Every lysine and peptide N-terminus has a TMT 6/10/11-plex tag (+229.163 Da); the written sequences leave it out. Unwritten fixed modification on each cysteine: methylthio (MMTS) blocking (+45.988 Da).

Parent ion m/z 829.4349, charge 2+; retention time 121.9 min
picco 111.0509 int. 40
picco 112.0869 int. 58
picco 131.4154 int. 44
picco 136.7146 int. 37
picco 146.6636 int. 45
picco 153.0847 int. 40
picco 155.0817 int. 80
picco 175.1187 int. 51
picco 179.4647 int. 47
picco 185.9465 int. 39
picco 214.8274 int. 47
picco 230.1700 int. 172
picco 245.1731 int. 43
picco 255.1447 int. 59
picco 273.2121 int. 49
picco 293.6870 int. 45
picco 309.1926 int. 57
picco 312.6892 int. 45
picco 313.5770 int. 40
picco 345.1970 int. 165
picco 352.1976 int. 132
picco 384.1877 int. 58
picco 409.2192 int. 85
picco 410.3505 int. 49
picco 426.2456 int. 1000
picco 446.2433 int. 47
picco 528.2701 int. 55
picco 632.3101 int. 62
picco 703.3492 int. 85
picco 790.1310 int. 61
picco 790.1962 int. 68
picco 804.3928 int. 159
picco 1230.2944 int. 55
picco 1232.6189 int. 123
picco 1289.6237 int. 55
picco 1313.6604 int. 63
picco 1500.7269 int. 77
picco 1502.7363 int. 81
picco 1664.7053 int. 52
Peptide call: DTGEATLTVDGPPR
Probability: 0.99
Chemical formula: C67[13C]4H117N18[15N]O26; Calculated mass: 1656.8522 Da; Error: +1.9 ppm; Intensity explained: 66%; Backbone bonds with an ion: 7 of 13; Order not fixed by the main ion series: G3-E4, L7-D10, G11-P13
Fragment ions:
  175.1187 y1
  426.2456 y4
  1313.6604 y13
  345.1970 b1
  446.2433 b2
  632.3101 b4
  703.3492 b5
  804.3928 b6
  1232.6189 b10
  255.1447 y2-NH3
  352.1976 y3-NH3
  409.2192 y4-NH3
  155.0817 int. GP
  112.0869 imm. R-NH3
  230.1700 whole tag

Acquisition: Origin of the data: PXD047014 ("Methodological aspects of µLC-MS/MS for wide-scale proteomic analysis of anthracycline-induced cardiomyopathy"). The sample originates from Oryctolagus cuniculus. Protease used: trypsin. Recorded with HCD fragmentation (instrument: Q Exactive).